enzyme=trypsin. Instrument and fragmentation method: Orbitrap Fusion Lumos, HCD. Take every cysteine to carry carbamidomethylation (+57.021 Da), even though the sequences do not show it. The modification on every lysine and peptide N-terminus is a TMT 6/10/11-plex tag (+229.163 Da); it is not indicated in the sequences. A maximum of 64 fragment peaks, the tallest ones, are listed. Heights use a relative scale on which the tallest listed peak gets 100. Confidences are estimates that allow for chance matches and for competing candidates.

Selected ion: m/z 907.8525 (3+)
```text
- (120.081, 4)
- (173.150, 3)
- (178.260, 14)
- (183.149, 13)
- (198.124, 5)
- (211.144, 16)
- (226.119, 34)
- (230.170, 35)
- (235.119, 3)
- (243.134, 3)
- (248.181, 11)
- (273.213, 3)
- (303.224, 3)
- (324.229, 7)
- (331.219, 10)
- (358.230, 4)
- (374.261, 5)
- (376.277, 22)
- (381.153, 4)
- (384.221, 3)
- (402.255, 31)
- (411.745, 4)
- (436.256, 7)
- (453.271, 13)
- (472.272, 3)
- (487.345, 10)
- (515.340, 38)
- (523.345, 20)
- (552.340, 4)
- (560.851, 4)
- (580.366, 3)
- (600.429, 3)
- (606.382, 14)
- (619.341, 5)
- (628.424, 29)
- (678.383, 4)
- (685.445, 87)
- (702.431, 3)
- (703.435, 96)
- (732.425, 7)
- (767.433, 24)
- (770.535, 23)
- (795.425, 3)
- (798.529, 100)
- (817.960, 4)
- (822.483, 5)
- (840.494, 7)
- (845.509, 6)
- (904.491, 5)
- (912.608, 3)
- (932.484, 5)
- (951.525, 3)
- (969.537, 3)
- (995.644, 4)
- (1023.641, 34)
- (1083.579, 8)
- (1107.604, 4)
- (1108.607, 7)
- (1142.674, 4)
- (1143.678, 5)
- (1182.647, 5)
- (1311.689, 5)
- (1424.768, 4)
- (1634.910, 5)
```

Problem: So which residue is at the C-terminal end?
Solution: K (lysine).

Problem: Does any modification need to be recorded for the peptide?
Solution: Yes, it carries oxidation on M18.

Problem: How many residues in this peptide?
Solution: Peptide length = 20 residues.

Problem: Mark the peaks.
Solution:
120.081 F immonium
183.149 internal LP-CO
198.124 internal PQ-CO
211.144 internal LP
226.119 internal PQ
230.170 intact tag
235.119 internal HP
243.134 internal LE
303.224 a1
324.229 internal PLL
331.219 b1
374.261 a2
376.277 y1
381.153 internal NEH
384.221 y4^2+
402.255 b2
436.256 internal LPQP
453.271 internal PLLE
487.345 a3
515.340 b3
523.345 y2
552.340 internal PLLEV
600.429 a4
606.382 y3-CH4SO
628.424 b4
678.383 internal PQPLLE
685.445 b5
703.435 y4-CH4SO
767.433 y4
770.535 a6
798.529 b6
840.494 y5-CH4SO
904.491 y5
969.537 y6-CH4SO
995.644 a8
1023.641 b8
1083.579 y7-CH4SO
1182.647 y8-CH4SO
1311.689 y9-CH4SO
1424.768 y10-CH4SO
1634.910 y12-CH4SO

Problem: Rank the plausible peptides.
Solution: TAILGLPQPLLEVNEHPM[Oxidation]FK
ID confidence: very strong
Apparently also in the isolation window: QNFLLFDMTTHPLTNNNIK [z=3] - b2 472.272, b3 619.341, b4 732.425, b5 845.509, b7 1107.604, y8 1142.674